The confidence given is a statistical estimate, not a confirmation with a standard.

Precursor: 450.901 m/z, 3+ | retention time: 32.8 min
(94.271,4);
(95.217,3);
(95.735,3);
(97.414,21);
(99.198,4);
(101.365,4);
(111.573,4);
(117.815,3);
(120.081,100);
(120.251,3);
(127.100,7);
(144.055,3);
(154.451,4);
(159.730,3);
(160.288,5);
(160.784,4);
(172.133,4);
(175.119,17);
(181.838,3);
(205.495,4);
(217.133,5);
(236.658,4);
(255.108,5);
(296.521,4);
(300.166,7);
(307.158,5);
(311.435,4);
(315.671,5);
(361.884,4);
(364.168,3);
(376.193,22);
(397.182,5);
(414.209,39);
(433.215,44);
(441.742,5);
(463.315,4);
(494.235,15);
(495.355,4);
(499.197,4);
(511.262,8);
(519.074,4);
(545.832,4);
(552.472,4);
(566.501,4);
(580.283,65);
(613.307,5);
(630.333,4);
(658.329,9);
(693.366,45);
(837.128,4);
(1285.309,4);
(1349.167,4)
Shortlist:
1. [Carbamidomethyl]-NKNPFLFGSNR, probability 0.50
2. NK[Carbamidomethyl]NPFLFGSNR, probability 0.20
Marked peaks, assuming the first: F immonium = 120.081, y1 = 175.119, b2 = 300.166, y3 = 376.193, b3-17 = 397.182, b3 = 414.209, y4 = 433.215, b4-17 = 494.235, b4 = 511.262, y5 = 580.283, a5 = 630.333, b5 = 658.329, y6 = 693.366

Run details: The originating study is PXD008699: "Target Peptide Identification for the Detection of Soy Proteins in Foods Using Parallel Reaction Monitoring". The sample was obtained from Glycine max. Recorded for this sample: material: seed (soy ingredient); extract: Tris-HCl urea DTT PVPP buffer, tryptic digest. Protein cleavage by trypsin. The peptide ions were fragmented by HCD; the mass spectrometer was Q Exactive.